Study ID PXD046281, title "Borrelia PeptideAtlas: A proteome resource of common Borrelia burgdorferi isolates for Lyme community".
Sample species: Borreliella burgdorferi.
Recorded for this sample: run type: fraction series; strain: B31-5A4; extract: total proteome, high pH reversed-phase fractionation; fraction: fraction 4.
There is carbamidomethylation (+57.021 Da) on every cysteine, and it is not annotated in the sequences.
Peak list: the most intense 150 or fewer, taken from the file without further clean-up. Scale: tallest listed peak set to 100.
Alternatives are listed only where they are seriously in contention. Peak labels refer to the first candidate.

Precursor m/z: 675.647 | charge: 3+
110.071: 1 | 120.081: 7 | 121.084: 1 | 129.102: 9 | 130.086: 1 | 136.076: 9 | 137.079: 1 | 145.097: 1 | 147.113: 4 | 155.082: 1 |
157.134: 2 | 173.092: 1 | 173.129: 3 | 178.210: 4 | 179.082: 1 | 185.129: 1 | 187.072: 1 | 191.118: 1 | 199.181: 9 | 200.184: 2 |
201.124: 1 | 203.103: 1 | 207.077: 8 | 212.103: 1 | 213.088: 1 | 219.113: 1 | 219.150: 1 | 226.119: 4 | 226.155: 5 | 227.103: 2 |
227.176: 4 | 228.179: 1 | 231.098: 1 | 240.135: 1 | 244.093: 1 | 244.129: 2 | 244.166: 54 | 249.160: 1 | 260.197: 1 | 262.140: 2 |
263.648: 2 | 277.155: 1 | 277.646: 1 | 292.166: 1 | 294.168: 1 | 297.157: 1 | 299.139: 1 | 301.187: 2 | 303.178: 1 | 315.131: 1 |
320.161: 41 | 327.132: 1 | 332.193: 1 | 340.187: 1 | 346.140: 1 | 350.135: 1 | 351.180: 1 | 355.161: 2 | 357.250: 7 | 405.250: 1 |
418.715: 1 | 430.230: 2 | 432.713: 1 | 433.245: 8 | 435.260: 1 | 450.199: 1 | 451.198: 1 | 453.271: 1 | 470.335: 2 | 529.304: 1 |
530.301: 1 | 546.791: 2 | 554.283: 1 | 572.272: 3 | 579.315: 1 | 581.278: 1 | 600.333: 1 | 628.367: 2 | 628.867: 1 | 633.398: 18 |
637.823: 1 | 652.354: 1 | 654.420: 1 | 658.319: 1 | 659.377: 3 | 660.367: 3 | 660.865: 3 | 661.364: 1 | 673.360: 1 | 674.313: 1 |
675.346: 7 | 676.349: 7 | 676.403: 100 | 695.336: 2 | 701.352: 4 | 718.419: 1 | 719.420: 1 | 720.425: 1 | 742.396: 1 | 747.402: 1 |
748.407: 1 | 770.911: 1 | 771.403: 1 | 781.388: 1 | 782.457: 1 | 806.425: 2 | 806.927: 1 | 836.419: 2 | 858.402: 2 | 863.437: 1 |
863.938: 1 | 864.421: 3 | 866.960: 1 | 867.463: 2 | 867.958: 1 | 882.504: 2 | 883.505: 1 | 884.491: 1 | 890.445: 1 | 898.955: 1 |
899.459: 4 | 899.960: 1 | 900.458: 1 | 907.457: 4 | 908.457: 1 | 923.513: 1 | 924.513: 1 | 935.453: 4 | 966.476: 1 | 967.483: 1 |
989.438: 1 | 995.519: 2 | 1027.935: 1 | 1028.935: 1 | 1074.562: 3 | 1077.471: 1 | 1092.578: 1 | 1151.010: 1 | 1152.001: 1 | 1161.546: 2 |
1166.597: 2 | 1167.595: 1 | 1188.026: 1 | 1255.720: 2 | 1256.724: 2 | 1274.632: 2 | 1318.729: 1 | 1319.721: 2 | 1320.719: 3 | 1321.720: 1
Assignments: none made
Candidates: unknown
Observed mass: 2023.919 Da